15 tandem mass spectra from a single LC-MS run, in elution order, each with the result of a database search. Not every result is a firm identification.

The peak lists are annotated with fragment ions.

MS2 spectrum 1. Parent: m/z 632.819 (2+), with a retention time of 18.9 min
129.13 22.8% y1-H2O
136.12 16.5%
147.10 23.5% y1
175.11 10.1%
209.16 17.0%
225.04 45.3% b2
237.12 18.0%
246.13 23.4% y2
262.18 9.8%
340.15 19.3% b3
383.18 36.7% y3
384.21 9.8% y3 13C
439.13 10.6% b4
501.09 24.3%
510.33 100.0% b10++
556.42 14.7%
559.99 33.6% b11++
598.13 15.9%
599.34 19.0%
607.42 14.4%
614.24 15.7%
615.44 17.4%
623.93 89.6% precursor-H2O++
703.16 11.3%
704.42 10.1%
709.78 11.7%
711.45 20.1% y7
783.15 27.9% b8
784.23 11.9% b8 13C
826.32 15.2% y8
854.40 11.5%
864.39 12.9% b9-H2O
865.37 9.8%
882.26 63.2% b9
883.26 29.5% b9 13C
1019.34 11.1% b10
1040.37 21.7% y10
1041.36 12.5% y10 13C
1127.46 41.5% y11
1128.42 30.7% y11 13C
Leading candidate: HSDVDSAAVHVK, probability 99%
Formula: C53H85N17O19 | Theoretical neutral mass: 1263.6208 Da | Backbone bonds with an ion: 9 of 11 | Neutral mass: 1263.623 Da

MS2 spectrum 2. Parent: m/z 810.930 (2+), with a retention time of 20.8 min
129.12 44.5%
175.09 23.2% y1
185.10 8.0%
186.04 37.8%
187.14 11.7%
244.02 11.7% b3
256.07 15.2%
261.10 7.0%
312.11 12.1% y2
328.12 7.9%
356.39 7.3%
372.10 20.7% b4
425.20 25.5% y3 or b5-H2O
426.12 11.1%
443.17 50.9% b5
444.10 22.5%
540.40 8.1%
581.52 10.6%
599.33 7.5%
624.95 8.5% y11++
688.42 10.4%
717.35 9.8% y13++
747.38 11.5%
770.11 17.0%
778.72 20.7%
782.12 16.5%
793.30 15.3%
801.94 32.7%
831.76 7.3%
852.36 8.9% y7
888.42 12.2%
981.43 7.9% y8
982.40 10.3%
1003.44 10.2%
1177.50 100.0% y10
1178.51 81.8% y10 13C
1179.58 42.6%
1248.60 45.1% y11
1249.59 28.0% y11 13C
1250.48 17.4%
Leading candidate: DAGKAPVEQEVAIHR with an M+1 precursor, probability 99%
Formula: C69H114N22O23 | Theoretical neutral mass: 1618.8427 Da | Backbone bonds with an ion: 8 of 14 | Neutral mass: 1619.845 Da (M+1 peak)

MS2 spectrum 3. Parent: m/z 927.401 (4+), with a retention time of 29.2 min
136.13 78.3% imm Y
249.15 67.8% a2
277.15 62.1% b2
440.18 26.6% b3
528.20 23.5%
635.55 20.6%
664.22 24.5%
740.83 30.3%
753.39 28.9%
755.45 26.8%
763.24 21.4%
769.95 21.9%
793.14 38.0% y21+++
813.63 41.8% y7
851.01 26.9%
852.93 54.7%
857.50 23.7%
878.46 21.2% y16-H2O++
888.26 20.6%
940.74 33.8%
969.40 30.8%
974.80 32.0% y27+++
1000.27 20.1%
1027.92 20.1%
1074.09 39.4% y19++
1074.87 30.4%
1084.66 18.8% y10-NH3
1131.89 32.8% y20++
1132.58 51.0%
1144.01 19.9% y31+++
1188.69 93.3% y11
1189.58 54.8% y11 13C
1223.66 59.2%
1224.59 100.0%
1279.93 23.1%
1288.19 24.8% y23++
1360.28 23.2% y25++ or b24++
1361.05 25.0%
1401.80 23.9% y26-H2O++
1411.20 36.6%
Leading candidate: IYYSEETTGSQANDDEEEQKEASNSSELHSAEK with an M+1 precursor, probability 85%
Formula: C151H229N41O68 | Theoretical neutral mass: 3704.5722 Da | Backbone bonds with an ion: 9 of 32 | Neutral mass: 3705.575 Da (M+1 peak)

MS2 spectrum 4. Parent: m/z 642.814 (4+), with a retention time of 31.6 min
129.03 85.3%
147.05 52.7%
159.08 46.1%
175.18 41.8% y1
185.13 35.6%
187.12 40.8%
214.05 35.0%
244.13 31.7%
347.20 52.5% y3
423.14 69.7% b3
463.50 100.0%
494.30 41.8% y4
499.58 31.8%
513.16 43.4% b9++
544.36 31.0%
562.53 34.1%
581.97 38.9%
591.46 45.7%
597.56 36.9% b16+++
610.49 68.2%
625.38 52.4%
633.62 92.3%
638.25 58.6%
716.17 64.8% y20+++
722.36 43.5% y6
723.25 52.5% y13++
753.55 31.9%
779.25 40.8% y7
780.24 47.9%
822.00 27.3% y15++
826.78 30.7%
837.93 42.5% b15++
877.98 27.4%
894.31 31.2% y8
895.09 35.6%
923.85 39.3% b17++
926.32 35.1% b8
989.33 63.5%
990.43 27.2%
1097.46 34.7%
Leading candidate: ERHPGSFDVVHVKDAN(+0.98)GNNFATR, probability 75%; ERHPGSFDVVHVKDANGNN(+0.98)FATR, probability 10%; ERHPGSFDVVHVKDANGN(+0.98)NFATR, probability 5%
Neutral mass: 2567.227 Da

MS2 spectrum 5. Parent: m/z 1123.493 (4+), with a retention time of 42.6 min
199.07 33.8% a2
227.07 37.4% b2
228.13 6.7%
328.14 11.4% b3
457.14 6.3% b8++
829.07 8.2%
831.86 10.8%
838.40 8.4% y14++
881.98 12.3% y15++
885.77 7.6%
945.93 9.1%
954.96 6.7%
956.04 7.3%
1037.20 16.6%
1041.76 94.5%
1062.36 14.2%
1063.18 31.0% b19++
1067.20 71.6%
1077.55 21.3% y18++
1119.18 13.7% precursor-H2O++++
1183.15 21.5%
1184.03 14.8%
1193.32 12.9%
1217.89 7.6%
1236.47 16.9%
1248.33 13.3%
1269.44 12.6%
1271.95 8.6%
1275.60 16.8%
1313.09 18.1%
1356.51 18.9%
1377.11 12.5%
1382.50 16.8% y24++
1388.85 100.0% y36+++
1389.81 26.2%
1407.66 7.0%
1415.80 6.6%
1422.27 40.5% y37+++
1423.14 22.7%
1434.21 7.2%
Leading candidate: LITPEDDETDEVRQSPATQPDEDFSSN(+0.98)HENSSQHTTYNR, probability 20%; LITPEDDETDEVRQSPATQPDEDFSSNHENSSQHTTYN(+0.98)R, probability 15%; LITPEDDETDEVRQSPATQPDEDFSSNHEN(+0.98)SSQHTTYNR, probability 15%; LITPEDDETDEVRQSPATQPDEDFSSNHENSSQ(+0.98)HTTYNR, probability 10%
Neutral mass: 4489.943 Da

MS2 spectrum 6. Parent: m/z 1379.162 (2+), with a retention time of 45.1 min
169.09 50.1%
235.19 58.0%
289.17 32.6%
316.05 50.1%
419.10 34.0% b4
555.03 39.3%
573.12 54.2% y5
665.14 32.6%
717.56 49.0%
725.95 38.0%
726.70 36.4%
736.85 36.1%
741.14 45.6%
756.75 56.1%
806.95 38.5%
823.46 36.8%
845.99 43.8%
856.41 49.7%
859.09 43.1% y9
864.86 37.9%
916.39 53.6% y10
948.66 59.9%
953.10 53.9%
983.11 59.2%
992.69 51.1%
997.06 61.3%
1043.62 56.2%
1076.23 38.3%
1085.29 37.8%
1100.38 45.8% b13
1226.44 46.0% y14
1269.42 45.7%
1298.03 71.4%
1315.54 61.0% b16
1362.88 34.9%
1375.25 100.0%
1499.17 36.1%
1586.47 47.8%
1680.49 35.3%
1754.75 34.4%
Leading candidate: LASM(+15.99)PSGGAVAAAASGGSAAPAAGGSAAPAEEK with an M+1 precursor, probability 85%
Formula: C113H186N34O44S | Theoretical neutral mass: 2755.3083 Da | Backbone bonds with an ion: 7 of 32 | Neutral mass: 2756.309 Da (M+1 peak)

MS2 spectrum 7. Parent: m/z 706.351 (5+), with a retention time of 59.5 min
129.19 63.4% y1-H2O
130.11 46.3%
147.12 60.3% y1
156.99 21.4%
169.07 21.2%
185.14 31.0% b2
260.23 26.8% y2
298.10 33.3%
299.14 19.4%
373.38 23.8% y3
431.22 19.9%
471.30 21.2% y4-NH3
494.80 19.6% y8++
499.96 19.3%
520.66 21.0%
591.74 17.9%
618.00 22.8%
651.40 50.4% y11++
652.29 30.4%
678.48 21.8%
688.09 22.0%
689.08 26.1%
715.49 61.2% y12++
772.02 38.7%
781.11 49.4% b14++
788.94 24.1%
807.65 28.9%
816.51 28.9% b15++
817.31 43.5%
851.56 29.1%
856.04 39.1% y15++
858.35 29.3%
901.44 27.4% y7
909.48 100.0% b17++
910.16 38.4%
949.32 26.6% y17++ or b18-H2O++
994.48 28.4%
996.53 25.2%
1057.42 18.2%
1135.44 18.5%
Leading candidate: LANVHQATSEN(+0.98)HEQAADPAIQALESRQEDILK, probability 60%; LANVHQ(+0.98)ATSENHEQAADPAIQALESRQEDILK, probability 20%; LANVHQATSENHEQ(+0.98)AADPAIQALESRQEDILK, probability 10%; LAN(+0.98)VHQATSENHEQAADPAIQALESRQEDILK, probability 5%
Neutral mass: 3526.719 Da

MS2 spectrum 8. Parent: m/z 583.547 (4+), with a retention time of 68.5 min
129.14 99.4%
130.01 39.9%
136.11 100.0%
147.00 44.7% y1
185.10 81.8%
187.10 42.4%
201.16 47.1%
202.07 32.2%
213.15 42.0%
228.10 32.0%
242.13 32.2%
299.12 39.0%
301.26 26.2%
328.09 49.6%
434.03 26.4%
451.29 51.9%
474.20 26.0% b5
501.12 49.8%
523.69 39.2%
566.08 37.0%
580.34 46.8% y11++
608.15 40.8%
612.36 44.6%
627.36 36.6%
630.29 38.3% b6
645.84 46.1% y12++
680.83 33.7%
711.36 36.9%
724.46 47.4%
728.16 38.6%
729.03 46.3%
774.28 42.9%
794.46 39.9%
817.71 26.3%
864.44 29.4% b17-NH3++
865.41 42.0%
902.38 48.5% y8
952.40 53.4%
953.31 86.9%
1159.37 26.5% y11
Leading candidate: SNSQGRVVVLMGSISDLAHCEK with an M+1 precursor, probability 90%
Formula: C96H164N30O33S2 | Theoretical neutral mass: 2329.1518 Da | Backbone bonds with an ion: 6 of 21 | Neutral mass: 2330.159 Da (M+1 peak)

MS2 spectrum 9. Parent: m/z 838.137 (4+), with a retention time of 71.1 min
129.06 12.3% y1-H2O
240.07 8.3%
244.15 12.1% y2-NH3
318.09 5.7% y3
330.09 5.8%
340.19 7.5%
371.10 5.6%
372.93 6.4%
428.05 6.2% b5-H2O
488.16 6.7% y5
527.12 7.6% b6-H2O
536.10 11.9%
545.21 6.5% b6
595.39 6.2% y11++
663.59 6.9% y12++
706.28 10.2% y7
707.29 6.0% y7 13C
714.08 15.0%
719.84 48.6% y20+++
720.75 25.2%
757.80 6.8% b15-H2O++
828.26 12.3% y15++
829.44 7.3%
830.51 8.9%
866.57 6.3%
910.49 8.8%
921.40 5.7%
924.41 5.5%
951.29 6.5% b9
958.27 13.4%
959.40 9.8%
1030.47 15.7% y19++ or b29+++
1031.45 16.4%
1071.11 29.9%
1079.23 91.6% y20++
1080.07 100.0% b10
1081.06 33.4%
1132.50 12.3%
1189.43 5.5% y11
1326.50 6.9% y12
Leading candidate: SGN(+0.98)ADVYENEIPGGQYTNLHFQAHSMGLGNK, probability 50%; SGNADVYEN(+0.98)EIPGGQYTNLHFQAHSMGLGNK, probability 30%
Neutral mass: 3348.519 Da

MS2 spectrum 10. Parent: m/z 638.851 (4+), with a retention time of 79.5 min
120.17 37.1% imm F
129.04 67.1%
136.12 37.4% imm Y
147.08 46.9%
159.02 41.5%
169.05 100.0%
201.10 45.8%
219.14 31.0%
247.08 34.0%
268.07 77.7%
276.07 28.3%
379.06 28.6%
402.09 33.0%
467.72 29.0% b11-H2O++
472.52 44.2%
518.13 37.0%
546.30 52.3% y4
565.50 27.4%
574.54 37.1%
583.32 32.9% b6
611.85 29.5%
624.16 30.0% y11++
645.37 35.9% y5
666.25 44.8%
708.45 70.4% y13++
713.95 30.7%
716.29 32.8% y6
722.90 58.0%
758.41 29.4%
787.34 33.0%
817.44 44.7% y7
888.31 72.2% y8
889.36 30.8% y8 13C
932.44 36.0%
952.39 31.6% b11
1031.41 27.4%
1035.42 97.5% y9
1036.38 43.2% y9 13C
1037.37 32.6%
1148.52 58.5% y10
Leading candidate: ANKPTAPAGSGLAPAVLFATAVHAYR with an M+1 precursor, probability 90%
Formula: C116H183N33O32 | Theoretical neutral mass: 2550.3707 Da | Backbone bonds with an ion: 11 of 25 | Neutral mass: 2551.375 Da (M+1 peak)

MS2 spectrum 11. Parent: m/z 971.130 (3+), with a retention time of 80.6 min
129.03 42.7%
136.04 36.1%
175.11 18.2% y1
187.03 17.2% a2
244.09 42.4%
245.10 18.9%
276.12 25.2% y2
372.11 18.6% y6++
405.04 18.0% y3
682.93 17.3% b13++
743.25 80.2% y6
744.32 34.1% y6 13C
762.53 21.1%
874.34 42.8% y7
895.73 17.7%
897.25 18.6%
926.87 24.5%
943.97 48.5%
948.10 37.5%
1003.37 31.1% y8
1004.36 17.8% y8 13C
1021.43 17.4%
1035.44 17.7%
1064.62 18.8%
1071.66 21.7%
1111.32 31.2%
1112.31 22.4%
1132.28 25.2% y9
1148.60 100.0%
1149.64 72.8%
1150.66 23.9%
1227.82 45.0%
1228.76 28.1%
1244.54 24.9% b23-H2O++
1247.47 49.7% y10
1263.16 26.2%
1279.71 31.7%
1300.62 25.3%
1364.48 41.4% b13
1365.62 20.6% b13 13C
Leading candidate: ITETSKDNLFAGSADLDEEMPQIETR with an M+1 precursor, probability 45%; ITETSKDNLFAGSADIDEEMPQIETR with an M+1 precursor, probability 45%
Neutral mass: 2910.368 Da (M+1 peak)

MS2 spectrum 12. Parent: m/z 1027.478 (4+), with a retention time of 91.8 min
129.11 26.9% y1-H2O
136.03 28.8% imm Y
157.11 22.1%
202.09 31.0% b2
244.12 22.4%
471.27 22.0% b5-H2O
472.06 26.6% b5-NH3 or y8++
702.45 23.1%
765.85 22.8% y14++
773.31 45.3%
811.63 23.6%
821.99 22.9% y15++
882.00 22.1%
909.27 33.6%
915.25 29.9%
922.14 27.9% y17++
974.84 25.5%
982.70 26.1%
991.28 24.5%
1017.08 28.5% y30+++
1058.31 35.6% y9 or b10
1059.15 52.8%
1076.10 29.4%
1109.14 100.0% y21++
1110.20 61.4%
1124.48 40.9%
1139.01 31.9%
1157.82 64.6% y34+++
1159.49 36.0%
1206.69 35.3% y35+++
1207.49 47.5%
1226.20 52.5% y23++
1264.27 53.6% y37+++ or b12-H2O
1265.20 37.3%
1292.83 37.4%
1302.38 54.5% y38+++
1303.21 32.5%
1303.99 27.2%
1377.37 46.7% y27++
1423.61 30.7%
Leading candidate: SNDGDFTFSSSHAGASSAYTGSESLLGLLTSDRPTQEQGK with an M+1 precursor, probability 90%
Formula: C172H265N49O68 | Theoretical neutral mass: 4104.8785 Da | Backbone bonds with an ion: 10 of 39 | Neutral mass: 4105.883 Da (M+1 peak)

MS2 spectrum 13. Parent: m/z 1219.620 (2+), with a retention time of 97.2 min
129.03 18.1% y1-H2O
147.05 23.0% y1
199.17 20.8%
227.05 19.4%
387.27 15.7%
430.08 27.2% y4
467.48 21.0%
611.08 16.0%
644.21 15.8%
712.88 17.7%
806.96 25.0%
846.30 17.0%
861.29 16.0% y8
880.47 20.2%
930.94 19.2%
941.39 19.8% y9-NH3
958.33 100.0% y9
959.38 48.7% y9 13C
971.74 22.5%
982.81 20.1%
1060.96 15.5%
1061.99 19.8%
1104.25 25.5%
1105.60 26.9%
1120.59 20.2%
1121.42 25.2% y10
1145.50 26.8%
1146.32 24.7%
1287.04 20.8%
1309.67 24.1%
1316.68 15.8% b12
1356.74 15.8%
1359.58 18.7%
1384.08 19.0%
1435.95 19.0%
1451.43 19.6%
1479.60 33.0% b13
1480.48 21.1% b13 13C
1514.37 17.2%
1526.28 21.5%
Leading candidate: IGSLAEEFKELVYPPGYNPEGK with an M+1 precursor, probability 90%
Formula: C113H169N25O35 | Theoretical neutral mass: 2436.2213 Da | Backbone bonds with an ion: 5 of 21 | Neutral mass: 2437.225 Da (M+1 peak)

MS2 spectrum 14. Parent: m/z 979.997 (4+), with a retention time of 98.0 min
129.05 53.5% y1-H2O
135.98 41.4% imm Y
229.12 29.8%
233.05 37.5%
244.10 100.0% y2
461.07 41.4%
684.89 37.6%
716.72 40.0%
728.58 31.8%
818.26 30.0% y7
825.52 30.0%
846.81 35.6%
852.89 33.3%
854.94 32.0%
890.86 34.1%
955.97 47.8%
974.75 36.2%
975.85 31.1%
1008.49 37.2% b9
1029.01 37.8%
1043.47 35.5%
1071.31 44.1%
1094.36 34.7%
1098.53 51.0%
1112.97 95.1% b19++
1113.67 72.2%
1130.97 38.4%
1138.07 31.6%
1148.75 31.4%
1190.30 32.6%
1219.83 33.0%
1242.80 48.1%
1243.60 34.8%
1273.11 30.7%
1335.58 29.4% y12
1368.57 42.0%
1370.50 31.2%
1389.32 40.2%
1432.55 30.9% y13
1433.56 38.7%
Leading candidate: VDVNGEKEHPLFTFLKEQLPYPSDDSISLMQDPK, probability 45%; VDVNGEKEHPLFTFLKQQLPYPSDDSLSLMQDPK with an M+1 precursor, probability 15%
Neutral mass: 3915.959 Da

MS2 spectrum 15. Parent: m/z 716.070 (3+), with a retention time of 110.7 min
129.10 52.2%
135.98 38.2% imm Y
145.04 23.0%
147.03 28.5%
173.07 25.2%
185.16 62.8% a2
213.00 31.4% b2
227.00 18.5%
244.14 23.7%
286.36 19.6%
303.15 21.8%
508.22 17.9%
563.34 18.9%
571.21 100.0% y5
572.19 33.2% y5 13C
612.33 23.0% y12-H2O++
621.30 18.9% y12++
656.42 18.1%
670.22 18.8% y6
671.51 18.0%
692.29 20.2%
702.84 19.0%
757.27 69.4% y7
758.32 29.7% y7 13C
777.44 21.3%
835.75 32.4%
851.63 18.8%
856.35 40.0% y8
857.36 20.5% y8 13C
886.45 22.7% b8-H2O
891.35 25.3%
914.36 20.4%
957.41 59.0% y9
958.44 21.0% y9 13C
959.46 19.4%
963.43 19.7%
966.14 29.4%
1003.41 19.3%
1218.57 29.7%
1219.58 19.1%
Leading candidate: VLNSTYILNGLTVSVPGLER with an M+1 precursor, probability 45%; VLNSTYIINGLTVSVPGLER with an M+1 precursor, probability 45%
Neutral mass: 2145.188 Da (M+1 peak)

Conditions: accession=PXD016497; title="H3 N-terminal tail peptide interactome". Species sampled: Xenopus laevis. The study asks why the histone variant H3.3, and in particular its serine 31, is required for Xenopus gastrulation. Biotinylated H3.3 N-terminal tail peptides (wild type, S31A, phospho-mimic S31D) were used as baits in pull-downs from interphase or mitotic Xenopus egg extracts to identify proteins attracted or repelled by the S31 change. Streptavidin beads carrying biotinylated H3.3 tail peptides incubated with interphase or mitotic egg extracts, washed, on-bead trypsin/LysC digestion, C18 StageTip desalting; RSLCnano nanoLC coupled to an Orbitrap Fusion Tribrid; Sequest HF search (Proteome Discoverer). The sample: material: egg extract; extract: biotinylated H3.3 N-terminal tail peptide pull-down, streptavidin beads. The proteins had been digested by trypsin. Fragmented using HCD. Fragment m/z values are accurate only to about 0.5.